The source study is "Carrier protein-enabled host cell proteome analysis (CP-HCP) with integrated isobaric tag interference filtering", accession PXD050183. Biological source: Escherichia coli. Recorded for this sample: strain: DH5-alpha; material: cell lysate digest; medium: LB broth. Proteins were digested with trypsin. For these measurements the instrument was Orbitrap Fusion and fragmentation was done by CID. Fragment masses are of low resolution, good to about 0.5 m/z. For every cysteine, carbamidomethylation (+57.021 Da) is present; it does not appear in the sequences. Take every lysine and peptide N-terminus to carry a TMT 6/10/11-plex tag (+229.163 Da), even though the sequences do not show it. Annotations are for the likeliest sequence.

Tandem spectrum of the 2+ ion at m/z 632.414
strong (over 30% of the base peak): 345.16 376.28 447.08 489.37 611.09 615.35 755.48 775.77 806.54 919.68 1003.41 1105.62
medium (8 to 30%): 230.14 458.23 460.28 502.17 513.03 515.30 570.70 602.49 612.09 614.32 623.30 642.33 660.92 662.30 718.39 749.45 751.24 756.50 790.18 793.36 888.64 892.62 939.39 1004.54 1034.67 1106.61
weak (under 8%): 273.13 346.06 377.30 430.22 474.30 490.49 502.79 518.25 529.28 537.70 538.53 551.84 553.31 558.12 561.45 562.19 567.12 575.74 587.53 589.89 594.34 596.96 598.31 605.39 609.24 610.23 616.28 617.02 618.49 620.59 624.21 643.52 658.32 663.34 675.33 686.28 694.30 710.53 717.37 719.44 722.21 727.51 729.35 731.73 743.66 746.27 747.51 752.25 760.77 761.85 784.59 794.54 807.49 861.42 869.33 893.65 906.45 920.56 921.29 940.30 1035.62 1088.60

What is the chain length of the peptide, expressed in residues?
The peptide has 7 residues.

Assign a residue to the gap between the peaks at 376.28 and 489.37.
The peaks are 113.09 apart, matching leucine or isoleucine (L/I) with residue mass 113.08.

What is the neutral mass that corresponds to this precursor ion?
1262.813 Da, found by subtracting 1.00728 from the m/z and multiplying the difference by 2.

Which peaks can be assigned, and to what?
mz,ion
376.28,y1 +K
489.37,y2 +L
602.49,y3 +I
749.45,y4 +F
806.54,y5 +G
919.68,y6 +I
460.28,y6++
345.16,b1 +D
458.23,b2 +I
515.30,b3 +G
662.30,b4 +F
888.64,b6 +IL
430.22,a2
747.51,a5
623.30,parent-H2O++
377.30,y1 iso1
490.49,y2 iso1
663.34,b4 iso1
807.49,y5 iso1
920.56,y6 iso1

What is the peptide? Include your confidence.
  DIGFILK (near certain)

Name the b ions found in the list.
b1, b2, b3, b4 and b6.

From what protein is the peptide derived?
PEP-dependent dihydroxyacetone kinase, ADP-binding subunit DhaL (dhaL, P76014), residues 60 to 66.

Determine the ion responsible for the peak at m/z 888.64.
m/z: 888.64 | Ion: b6 | Description: the first 6 residues (DIGFIL), charge 1+